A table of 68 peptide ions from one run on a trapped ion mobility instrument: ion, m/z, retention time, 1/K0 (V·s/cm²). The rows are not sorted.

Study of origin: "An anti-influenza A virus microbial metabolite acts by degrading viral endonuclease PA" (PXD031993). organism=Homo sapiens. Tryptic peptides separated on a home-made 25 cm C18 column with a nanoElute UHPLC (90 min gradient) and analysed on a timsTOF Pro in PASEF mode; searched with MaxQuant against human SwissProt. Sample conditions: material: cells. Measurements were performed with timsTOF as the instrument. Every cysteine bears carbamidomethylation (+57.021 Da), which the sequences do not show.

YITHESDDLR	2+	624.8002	12.5	0.947
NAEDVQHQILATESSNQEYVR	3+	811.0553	42.2	0.980
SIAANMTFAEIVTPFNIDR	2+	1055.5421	85.8	1.222
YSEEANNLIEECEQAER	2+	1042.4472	40.3	1.174
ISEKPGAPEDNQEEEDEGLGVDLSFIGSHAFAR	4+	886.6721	71.6	1.086
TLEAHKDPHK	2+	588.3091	4.2	0.895
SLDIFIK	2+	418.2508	55.9	0.777
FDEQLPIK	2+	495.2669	41.3	0.840
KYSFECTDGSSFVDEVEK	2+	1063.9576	47.9	1.205
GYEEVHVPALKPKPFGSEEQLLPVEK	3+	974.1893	55.9	1.077
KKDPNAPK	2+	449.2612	1.7	0.775
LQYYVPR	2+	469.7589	32.8	0.830
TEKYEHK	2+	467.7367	2.0	0.810
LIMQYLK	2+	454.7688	46.7	0.817
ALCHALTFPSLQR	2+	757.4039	50.0	1.059
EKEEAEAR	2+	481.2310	2.9	0.823
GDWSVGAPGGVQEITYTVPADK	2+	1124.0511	62.2	1.249
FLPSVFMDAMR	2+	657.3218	79.1	0.950
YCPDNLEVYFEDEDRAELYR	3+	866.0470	67.2	1.015
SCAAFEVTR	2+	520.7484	24.1	0.844
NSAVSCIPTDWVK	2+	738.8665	54.2	1.007
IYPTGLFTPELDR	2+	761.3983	69.9	1.026
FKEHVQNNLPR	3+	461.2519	11.4	0.829
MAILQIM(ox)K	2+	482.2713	43.7	0.835
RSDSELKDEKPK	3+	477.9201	6.9	0.812
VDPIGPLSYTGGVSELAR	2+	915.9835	68.5	1.120
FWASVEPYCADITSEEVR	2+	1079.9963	66.3	1.217
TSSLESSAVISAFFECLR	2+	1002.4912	88.1	1.202
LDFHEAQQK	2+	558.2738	14.8	0.894
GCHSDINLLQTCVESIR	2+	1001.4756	54.2	1.167
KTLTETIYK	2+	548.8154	19.0	0.886
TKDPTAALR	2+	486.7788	12.0	0.843
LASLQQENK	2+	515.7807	11.7	0.861
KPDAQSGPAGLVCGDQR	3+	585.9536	21.7	0.847
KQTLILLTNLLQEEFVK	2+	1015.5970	84.9	1.234
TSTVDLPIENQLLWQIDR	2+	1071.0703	83.5	1.225
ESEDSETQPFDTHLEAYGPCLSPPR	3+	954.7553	58.0	1.028
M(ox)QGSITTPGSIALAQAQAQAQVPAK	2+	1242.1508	54.6	1.319
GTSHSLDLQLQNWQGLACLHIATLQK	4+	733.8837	76.8	0.989
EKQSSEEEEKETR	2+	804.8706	4.9	0.997
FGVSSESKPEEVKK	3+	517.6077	10.6	0.795
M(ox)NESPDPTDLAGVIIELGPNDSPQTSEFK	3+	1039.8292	74.2	1.078
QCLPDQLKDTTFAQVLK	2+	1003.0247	61.2	1.212
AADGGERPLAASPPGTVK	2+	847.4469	20.5	1.104
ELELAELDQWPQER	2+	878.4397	70.6	1.124
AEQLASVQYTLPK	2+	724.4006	46.4	1.073
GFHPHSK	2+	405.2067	3.3	0.780
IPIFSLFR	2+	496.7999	85.5	0.895
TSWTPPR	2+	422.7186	21.5	0.756
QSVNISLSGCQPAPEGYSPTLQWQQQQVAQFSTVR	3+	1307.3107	74.4	1.171
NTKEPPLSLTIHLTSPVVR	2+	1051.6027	57.1	1.211
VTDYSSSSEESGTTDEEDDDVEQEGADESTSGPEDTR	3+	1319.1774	27.8	1.183
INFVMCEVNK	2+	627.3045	46.6	0.925
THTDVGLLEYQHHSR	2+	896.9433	18.4	1.171
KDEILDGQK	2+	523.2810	10.4	0.856
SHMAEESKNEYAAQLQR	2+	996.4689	15.7	1.171
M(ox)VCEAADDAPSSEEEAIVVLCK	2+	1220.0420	55.8	1.276
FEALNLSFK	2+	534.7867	61.3	0.872
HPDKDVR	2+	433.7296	2.1	0.787
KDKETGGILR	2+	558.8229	8.4	0.897
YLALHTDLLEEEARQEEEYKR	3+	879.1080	49.4	1.082
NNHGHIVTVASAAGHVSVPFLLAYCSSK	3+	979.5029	61.3	1.084
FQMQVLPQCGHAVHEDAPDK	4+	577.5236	35.5	0.893
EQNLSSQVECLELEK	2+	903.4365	48.9	1.122
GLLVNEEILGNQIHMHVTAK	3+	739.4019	58.4	0.987
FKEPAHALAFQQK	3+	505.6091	23.8	0.876
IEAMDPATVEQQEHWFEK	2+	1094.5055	58.2	1.213
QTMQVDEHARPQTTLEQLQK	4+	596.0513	31.0	0.899